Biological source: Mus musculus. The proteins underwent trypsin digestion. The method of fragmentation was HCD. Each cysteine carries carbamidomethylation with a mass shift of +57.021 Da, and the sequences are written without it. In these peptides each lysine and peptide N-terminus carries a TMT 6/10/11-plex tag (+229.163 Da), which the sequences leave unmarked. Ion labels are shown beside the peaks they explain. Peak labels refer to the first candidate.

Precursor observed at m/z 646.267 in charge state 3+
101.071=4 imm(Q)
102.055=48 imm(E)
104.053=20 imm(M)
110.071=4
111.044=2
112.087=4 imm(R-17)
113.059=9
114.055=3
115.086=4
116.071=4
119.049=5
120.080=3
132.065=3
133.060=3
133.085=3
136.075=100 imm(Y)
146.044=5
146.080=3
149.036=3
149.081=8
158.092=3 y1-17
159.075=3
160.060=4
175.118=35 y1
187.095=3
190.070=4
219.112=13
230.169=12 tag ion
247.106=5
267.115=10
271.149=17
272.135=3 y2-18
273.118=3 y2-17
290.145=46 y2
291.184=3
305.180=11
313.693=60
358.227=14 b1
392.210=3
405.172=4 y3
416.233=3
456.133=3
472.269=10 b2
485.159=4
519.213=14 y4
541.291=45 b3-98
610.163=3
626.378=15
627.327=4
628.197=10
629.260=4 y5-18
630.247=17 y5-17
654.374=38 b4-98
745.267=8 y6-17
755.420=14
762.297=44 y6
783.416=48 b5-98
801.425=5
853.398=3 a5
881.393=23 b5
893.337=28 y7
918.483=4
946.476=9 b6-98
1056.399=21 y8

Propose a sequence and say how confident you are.
QNS[Phospho]LEYMDQNDDR 99%

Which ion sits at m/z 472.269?
That's b2 at m/z 472.269, in other words the first 2 residues (QN), charge 1+.

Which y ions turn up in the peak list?
y1, y2, y3, y4, y6, y7 and y8.

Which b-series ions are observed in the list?
b1, b2 and b5.